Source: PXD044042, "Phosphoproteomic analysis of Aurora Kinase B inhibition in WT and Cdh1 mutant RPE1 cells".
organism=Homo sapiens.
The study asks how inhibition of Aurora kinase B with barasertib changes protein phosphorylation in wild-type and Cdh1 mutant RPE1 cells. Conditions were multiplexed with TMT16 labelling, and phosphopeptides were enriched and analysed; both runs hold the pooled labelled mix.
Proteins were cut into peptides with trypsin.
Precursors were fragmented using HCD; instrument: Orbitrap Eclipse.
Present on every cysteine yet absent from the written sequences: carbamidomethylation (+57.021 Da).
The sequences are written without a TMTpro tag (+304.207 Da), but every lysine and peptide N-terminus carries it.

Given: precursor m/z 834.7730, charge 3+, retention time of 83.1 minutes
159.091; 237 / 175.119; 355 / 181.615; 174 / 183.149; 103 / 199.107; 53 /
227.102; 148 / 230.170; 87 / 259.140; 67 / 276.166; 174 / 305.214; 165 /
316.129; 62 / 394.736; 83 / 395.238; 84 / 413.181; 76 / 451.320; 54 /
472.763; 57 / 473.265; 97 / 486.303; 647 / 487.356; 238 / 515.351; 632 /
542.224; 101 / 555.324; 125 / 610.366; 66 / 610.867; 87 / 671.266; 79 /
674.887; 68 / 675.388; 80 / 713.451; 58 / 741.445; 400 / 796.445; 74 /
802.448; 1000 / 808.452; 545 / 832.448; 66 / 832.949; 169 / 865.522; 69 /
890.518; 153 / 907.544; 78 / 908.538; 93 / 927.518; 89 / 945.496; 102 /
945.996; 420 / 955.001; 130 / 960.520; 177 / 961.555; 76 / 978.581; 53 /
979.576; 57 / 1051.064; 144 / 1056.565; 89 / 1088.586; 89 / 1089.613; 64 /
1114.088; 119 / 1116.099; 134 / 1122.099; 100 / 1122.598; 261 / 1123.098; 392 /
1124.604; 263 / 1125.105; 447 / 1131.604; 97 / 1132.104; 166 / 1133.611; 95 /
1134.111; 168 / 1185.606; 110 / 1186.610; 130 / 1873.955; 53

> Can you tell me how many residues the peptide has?
18 residues long.

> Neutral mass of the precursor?
M = (m/z − 1.00728) × 3 = 2501.297 Da.

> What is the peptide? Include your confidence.
  PLPEWEELQAPVRS(ph)PITR | 99%

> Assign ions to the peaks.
{"175.12": "y(1)", "276.17": "y(2)", "486.30": "y(4)", "515.35": "b(2)", "741.45": "b(4)", "927.52": "b(5)", "1056.57": "b(6)", "1185.61": "b(7)", "259.14": "y(2)-NH3", "555.32": "y(5)-H3PO4", "907.54": "y(8)-H3PO4", "978.58": "y(9)-H3PO4", "1186.61": "y(10)-H2O", "610.37": "y(11)-H3PO4^2", "674.89": "y(12)-H3PO4^2", "832.45": "y(14)-H3PO4^2", "945.50": "y(16)-H3PO4^2", "487.36": "a(2)", "713.45": "a(4)", "413.18": "int PEW", "542.22": "int PEWE", "671.27": "int PEWEE", "159.09": "imm(W)", "305.21": "tag ion", "610.87": "y(11)-H3PO4^2 13C", "675.39": "y(12)-H3PO4^2 13C", "979.58": "y(9)-H3PO4 13C"}